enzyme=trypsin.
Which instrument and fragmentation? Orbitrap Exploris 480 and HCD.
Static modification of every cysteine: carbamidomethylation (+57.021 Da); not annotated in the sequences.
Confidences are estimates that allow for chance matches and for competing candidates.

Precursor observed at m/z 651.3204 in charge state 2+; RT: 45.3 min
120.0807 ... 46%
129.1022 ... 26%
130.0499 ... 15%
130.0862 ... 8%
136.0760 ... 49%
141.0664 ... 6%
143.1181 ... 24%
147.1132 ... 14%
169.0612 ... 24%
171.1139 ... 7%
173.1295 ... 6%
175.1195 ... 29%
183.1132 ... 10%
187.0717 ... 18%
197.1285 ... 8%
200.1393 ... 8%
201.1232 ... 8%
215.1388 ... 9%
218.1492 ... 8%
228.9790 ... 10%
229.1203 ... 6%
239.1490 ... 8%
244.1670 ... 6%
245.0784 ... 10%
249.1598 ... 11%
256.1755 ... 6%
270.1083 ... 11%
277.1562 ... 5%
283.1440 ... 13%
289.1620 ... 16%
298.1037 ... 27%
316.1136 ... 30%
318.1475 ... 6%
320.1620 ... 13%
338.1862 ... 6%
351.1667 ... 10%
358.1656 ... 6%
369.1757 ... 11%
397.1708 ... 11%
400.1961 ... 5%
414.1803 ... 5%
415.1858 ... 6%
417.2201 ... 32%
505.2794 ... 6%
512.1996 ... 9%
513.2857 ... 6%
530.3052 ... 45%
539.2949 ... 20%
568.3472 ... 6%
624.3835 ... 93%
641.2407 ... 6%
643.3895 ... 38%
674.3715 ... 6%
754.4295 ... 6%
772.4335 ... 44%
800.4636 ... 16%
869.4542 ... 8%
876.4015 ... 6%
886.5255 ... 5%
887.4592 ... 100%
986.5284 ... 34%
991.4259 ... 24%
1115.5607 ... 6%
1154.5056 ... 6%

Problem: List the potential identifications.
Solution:
* EGEVN(+0.98)ELLQNR, probability 0.99

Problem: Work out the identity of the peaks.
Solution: {"b2-H2O+": 169.0612, "y1+": 175.1195, "b2+": 187.0717, "internal-EV-CO": 201.1232, "internal-EV": 229.1203, "internal-N(+0.98)E": 245.0784, "y2+": 289.1620, "b3-H2O+": 298.1037, "b3+": 316.1136, "b4-H2O+": 397.1708, "y3-NH3+": 400.1961, "b4+": 415.1858, "y3+": 417.2201, "b5-H2O+": 512.1996, "y4+": 530.3052, "b6-H2O+": 641.2407, "y5+": 643.3895, "y6+": 772.4335, "y7-H2O+": 869.4542, "y7+": 887.4592, "y8+": 986.5284, "y9+": 1115.5607}